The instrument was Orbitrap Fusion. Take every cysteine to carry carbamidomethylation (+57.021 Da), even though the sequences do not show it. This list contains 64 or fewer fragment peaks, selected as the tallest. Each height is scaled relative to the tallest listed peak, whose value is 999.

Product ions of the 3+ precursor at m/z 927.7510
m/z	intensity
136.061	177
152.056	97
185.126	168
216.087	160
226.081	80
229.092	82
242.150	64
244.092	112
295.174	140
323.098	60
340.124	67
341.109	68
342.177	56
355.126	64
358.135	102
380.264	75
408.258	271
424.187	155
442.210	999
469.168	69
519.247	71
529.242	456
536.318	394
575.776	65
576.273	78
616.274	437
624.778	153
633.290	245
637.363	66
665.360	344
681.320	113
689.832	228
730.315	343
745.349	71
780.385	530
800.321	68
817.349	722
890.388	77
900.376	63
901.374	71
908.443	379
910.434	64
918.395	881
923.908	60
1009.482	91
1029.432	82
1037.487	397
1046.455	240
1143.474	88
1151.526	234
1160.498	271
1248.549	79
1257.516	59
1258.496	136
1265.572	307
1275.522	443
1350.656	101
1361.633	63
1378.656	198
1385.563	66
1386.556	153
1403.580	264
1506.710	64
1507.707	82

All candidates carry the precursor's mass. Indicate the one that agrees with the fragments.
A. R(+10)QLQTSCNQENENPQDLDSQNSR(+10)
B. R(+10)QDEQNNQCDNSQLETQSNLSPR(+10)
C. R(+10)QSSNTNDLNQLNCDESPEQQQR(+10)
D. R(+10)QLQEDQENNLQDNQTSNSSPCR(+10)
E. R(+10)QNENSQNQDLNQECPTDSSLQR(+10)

D
The b and y ions that match come to 6 for A, 3 for B, 2 for C, 26 for D and 2 for E.

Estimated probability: 99%
Annotated peaks: 185.13 is y1; 229.09 is int. NN; 242.15 is int. QL; 244.09 is int. DQ; 295.17 is b2; 340.12 is int. ENN-H2O; 342.18 is int. NNL; 358.14 is int. ENN; 380.26 is a3; 408.26 is b3; 442.21 is y3; 519.25 is b8²⁺; 529.24 is y4; 536.32 is b4; 576.27 is b9²⁺; 616.27 is y5; 624.78 is b10-NH3²⁺; 633.29 is b10²⁺; 637.36 is a5; 665.36 is b5; 681.32 is b11-NH3²⁺; 689.83 is b11²⁺; 730.32 is y6; 745.35 is b12-NH3²⁺; 780.39 is b6; 800.32 is y7-NH3; 817.35 is y7; 901.37 is y8-NH3; 908.44 is b7; 918.40 is y8; 923.91 is b15-NH3²⁺; 1009.48 is a8; 1029.43 is y9-NH3; 1037.49 is b8; 1046.46 is y9; 1143.47 is y10-NH3; 1151.53 is b9; 1160.50 is y10; 1248.55 is b10-NH3; 1257.52 is y11-H2O; 1258.50 is y11-NH3; 1265.57 is b10; 1275.52 is y11; 1350.66 is a11; 1361.63 is b11-NH3; 1378.66 is b11; 1385.56 is y12-H2O; 1386.56 is y12-NH3; 1403.58 is y12; 1506.71 is b12; 1507.71 is b12 iso1